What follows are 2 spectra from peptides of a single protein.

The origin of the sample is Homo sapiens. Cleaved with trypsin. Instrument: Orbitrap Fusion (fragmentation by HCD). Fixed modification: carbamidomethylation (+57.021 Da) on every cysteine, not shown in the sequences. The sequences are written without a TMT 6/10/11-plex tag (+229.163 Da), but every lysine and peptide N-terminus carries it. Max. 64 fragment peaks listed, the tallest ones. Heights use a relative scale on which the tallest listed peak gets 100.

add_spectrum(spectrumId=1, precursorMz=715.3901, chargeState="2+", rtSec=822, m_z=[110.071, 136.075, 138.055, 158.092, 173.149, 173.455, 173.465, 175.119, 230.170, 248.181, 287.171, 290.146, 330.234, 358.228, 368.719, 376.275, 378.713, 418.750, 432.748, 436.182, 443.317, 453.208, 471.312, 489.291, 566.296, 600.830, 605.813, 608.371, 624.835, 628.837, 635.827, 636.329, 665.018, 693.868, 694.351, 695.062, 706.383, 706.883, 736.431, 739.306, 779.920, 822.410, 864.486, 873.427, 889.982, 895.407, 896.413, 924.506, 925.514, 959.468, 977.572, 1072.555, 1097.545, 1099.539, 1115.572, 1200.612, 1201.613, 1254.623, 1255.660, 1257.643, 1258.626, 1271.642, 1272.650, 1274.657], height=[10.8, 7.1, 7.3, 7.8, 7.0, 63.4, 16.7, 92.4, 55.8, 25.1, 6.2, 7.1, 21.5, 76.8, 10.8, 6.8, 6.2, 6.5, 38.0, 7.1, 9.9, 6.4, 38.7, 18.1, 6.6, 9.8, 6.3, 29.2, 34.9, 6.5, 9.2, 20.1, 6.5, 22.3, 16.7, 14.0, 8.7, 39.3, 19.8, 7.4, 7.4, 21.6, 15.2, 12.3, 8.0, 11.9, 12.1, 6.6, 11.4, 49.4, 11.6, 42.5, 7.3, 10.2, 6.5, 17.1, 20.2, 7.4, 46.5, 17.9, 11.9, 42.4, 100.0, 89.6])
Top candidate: QIHQQLYDR - 99%
Annotation:
mz,ion
110.071,imm. H
136.075,imm. Y
158.092,y1-NH3
175.119,y1
230.170,cleaved tag
290.146,y2
330.234,a1
358.228,b1
368.719,b4(2+)
432.748,b5(2+)
436.182,y3-NH3
443.317,a2
453.208,y3
471.312,b2
489.291,b6(2+)
566.296,y4
608.371,b3
694.351,y5
706.383,precursor-H2O(2+)
706.883,precursor-NH3(2+)
736.431,b4
822.410,y6
864.486,b5
959.468,y7
977.572,b6
1072.555,y8
1255.660,b8

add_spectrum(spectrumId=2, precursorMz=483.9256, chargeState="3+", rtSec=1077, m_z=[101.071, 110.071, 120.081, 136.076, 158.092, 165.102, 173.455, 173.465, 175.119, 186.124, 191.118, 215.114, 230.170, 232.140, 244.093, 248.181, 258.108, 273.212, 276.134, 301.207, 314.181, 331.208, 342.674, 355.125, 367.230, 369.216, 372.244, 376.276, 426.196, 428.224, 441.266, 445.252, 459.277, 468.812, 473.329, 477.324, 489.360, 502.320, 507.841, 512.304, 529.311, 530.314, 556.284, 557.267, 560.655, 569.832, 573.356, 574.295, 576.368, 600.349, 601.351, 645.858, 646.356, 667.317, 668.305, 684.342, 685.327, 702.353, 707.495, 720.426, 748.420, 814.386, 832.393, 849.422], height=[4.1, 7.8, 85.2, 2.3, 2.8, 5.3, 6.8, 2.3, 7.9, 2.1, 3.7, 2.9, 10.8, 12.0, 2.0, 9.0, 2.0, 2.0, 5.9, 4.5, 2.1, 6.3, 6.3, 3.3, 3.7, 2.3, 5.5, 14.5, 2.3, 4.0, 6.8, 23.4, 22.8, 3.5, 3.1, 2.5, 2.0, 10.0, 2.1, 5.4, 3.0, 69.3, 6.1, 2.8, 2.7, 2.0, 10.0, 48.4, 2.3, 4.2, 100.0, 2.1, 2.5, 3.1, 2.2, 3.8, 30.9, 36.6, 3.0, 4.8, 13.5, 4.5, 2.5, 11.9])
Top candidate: AASAAFQENVGR - 99%
Annotation:
mz,ion
101.071,imm. Q
120.081,imm. F
158.092,y1-NH3
175.119,y1
215.114,y2-NH3
230.170,cleaved tag
232.140,y2
244.093,internal-EN
258.108,internal-QE
273.212,a1
276.134,internal-FQ
301.207,b1
314.181,y3-NH3
331.208,y3
342.674,y6-H2O(2+)
372.244,b2
428.224,y4-NH3
441.266,b3-H2O
445.252,y4
459.277,b3
502.320,a4
512.304,b4-H2O
530.314,b4
556.284,y5-H2O
557.267,y5-NH3
573.356,a5
574.295,y5
601.351,b5
684.342,y6-H2O
685.327,y6-NH3
702.353,y6
720.426,a6
748.420,b6
832.393,y7-NH3
849.422,y7

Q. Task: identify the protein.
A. Tubulin-specific chaperone D (TBCD, Q9BTW9).

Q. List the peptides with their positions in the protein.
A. AASAAFQENVGR (509-520), QIHQQLYDR (657-665).

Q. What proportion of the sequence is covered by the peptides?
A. They cover 2% of the protein, 21 of its 1192 residues.